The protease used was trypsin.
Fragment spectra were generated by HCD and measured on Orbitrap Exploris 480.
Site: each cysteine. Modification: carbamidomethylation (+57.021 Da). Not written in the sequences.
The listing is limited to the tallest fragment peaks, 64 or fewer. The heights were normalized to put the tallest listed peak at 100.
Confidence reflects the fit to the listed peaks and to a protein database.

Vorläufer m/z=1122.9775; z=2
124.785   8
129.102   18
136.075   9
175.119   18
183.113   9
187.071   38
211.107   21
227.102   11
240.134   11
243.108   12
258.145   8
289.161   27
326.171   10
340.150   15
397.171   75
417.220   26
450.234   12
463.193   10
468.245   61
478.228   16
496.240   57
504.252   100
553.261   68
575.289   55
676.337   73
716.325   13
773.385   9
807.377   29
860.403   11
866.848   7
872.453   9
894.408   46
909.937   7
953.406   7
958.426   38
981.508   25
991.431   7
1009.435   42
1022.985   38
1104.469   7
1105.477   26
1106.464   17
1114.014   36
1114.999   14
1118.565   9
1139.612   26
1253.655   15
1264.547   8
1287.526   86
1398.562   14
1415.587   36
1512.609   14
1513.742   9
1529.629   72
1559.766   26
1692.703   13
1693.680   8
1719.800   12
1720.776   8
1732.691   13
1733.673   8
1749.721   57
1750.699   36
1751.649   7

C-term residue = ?
It is arginine (R).

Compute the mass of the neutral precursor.
2243.940 Da, from (m/z − 1.00728) × 2.

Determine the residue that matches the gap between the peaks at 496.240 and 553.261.
They sit 57.021 apart, and that matches glycine (G) (residue mass 57.021).

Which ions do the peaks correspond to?
mz,ion
175.119,y1
289.161,y2
417.220,y3
504.252,y4
575.289,y5
676.337,y6
807.377,y7
894.408,y8
1009.435,y9
1287.526,y11
1415.587,y12
1529.629,y13
1692.703,y14
1749.721,y15
953.406,y17++
211.107,b2
340.150,b3
397.171,b4
496.240,b5
553.261,b6
716.325,b7
958.426,b9
991.431,y9-H2O
1398.562,y12-NH3
1512.609,y13-NH3
1732.691,y15-NH3
866.848,y15-NH3++
478.228,b5-H2O
1104.469,b10-NH3
183.113,a2
187.071,int. EG
243.108,int. NQ
463.193,int. GYNQ
136.075,imm(Y)

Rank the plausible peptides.
[-17.0265]-QVEGVGYNQYDDSMTASQNR (prob. 0.99)
Another precursor seems to contribute: ACADNSIMKNPGIVSAFSYAK (2+, m/z 1122.55): y4 468.245, y7 773.385, y8 872.453, b10 1105.477, y11 1139.612, y12 1253.655